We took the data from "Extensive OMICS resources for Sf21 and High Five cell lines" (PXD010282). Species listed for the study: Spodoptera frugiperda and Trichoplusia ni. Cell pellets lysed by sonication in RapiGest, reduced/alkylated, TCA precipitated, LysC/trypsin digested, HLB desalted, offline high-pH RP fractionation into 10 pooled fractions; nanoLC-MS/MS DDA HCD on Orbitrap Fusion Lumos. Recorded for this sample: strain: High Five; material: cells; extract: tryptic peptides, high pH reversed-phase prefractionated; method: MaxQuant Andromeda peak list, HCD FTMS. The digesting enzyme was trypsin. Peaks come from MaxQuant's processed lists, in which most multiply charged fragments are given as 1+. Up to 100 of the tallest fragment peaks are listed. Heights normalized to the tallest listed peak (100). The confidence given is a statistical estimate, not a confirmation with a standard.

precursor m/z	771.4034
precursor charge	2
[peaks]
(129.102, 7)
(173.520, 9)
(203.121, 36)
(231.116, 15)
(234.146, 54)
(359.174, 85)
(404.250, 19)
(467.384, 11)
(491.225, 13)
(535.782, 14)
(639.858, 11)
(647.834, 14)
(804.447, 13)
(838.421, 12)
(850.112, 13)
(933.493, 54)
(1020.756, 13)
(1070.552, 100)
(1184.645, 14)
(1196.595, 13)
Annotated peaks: y2 +SK (234.146), y4 +GI (404.250), y8 (804.447), y9 +E (933.493), y10 +H (1070.552), y10++ (535.782), b2 +MV (231.116), b3 +Q (359.174), y1-H2O (129.102), y12-NH3++ (647.834), a2 (203.121)
Peptide matches:
  MVQIHELGTEGISK (prob. 99%)
Mods: none
Monoisotopic mass: 1540.7919 Da
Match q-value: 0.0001
Measured neutral mass: 1540.792 Da